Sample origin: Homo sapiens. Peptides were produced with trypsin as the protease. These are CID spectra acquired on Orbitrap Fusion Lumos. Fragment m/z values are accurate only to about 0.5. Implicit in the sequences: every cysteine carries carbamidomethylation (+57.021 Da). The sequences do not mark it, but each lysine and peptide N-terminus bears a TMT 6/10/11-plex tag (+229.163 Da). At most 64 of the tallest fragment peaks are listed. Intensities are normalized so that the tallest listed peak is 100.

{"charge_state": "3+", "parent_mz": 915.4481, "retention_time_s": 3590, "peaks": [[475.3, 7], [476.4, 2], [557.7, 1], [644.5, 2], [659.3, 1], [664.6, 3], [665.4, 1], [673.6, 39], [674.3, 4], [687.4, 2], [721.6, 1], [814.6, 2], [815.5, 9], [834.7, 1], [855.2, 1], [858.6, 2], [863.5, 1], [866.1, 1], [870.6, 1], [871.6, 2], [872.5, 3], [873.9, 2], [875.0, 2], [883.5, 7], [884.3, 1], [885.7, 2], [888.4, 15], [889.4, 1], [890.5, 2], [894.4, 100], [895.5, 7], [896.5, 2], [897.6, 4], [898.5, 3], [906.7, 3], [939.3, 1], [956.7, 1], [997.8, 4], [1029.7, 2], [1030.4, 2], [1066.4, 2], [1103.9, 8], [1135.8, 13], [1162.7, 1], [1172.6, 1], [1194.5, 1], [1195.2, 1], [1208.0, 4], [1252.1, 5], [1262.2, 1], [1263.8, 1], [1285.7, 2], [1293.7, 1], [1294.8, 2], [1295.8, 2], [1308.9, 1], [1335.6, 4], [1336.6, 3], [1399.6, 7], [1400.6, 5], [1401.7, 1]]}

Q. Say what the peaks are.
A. 673.6 [y9++]; 1135.8 [b16++]; 815.5 [b5-H2O]; 475.3 [y3]; 1399.6 [b10]; 1400.6 [b10 iso1]; 872.5 [b6-H2O]; 664.6 [y9-H2O++]; 687.4 [y5]; 476.4 [y3 iso1]

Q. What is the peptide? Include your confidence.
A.
1) QAQYLGM(ox)SCDGPFKPDHYR (99%)

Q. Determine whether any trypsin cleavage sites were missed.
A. No.

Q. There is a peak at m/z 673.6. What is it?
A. The peak at m/z 673.6 belongs to y9++, i.e. the last 9 residues (GPFKPDHYR), charge 2+.

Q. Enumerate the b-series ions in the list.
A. b10 and b16.

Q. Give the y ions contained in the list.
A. y3, y5 and y9.